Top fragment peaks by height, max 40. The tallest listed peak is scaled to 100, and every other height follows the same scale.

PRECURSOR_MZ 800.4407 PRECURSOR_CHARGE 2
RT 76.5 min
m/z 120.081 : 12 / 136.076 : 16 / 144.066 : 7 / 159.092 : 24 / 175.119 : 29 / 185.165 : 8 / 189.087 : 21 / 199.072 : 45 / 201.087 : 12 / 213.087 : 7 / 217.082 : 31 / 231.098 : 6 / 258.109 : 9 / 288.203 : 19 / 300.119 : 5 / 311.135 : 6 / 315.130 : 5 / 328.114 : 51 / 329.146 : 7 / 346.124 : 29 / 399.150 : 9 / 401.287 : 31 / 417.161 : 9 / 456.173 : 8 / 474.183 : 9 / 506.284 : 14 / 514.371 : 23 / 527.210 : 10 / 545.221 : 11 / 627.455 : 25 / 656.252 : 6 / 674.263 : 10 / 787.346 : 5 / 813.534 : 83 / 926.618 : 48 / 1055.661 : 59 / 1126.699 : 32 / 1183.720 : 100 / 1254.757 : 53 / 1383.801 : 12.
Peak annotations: y1 +R 175.119; y2 +I 288.203; y3 +L 401.287; y4 +L 514.371; y5 +L 627.455; y6 +W 813.534; y7 +I 926.618; y8 +E 1055.661; y9 +A 1126.699; y10 +G 1183.720; y11 +A 1254.757; y12 +E 1383.801; b2 +DT 217.082; b3 +E 346.124; b4 +A 417.161; b5 +G 474.183; b6 +A 545.221; b7 +E 674.263; b8 +I 787.346; b2-H2O 199.072; b3-H2O 328.114; b4-H2O 399.150; b5-H2O 456.173; b6-H2O 527.210; b7-H2O 656.252; a2 189.087; int EA 201.087; int TE-H2O 213.087; int TE 231.098; int EAG 258.109; int EAGA 329.146; imm W 159.092
Best match: DTEAGAEIWLLLIR
Probability correct: 99%
Not ruled out: nothing close
Modified residues: none
Formula: C73H118N18O22
Error: +0.0 ppm
Matched intensity: 92%

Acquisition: The sample under study is from Cupriavidus necator H16. Proteins were proteolysed with trypsin. Setup: Q Exactive HF, HCD.